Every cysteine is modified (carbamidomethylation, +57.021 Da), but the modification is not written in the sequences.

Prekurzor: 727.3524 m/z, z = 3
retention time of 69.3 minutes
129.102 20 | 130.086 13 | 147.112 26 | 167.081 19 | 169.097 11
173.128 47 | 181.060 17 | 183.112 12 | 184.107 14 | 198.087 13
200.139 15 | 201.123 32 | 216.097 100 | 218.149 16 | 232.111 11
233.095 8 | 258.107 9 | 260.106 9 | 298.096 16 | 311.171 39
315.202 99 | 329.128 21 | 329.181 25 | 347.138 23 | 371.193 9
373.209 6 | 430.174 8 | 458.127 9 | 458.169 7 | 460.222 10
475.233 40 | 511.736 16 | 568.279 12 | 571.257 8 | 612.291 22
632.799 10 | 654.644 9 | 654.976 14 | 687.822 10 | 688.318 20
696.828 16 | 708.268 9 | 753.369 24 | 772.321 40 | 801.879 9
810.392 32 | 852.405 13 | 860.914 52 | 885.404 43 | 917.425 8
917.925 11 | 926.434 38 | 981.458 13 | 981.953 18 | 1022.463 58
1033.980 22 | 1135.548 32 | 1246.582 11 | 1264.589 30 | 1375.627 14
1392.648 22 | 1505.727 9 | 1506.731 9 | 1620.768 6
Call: ISQMTNLQELHLCHCPAK (confidence 99%)
Modifications: only the fixed ones | Elemental formula: C91H150N28O28S3 | Mass error: +0.8 ppm | Intensity explained: 91% | Backbone bonds with an ion: 17 of 17 | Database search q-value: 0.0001 | Measured neutral mass: 2179.035 Da | Order not shown by the fragments: none
Peak identities:
129.102 20 [y1-H2O] | 130.086 13 [y1-NH3] | 147.112 26 [y1] | 167.081 19 [n/a] | 169.097 11 [internal PA]
173.128 47 [a2] | 181.060 17 [n/a] | 183.112 12 [b2-H2O] | 184.107 14 [n/a] | 198.087 13 [internal SQ-H2O]
200.139 15 [y2-H2O] | 201.123 32 [b2] | 216.097 100 [internal SQ] | 218.149 16 [y2] | 232.111 11 [internal QM-CO]
233.095 8 [internal MT] | 258.107 9 [internal QE] | 260.106 9 [internal QM] | 298.096 16 [internal CH] | 311.171 39 [b3-H2O]
315.202 99 [y3] | 329.128 21 [internal CPA] | 329.181 25 [b3] | 347.138 23 [internal SQM] | 371.193 9 [internal LQE]
373.209 6 [n/a] | 430.174 8 [n/a] | 458.127 9 [internal CHC] | 458.169 7 [n/a] | 460.222 10 [b4]
475.233 40 [y4] | 511.736 16 [y8²⁺] | 568.279 12 [y9²⁺] | 571.257 8 [n/a] | 612.291 22 [y5]
632.799 10 [y10²⁺] | 654.644 9 [n/a] | 654.976 14 [n/a] | 687.822 10 [y11-H2O²⁺] | 688.318 20 [y11-NH3²⁺]
696.828 16 [y11²⁺] | 708.268 9 [n/a] | 753.369 24 [y12²⁺] | 772.321 40 [y6] | 801.879 9 [y13-NH3²⁺]
810.392 32 [y13²⁺] | 852.405 13 [y14-NH3²⁺] | 860.914 52 [y14²⁺] | 885.404 43 [y7] | 917.425 8 [y15-H2O²⁺]
917.925 11 [y15-NH3²⁺] | 926.434 38 [y15²⁺] | 981.458 13 [y16-H2O²⁺] | 981.953 18 [b16²⁺] | 1022.463 58 [y8]
1033.980 22 [y17²⁺] | 1135.548 32 [y9] | 1246.582 11 [y10-H2O] | 1264.589 30 [y10] | 1375.627 14 [y11-NH3]
1392.648 22 [y11] | 1505.727 9 [y12] | 1506.731 9 [y12 isotope] | 1620.768 6 [n/a]

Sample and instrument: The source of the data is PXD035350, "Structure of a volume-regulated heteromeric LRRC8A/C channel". The study covers Homo sapiens and Mus musculus. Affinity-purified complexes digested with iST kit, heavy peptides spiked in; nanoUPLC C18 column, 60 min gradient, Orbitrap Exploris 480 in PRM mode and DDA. Proteolytic enzyme: trypsin. MS instrument: Orbitrap Exploris 480.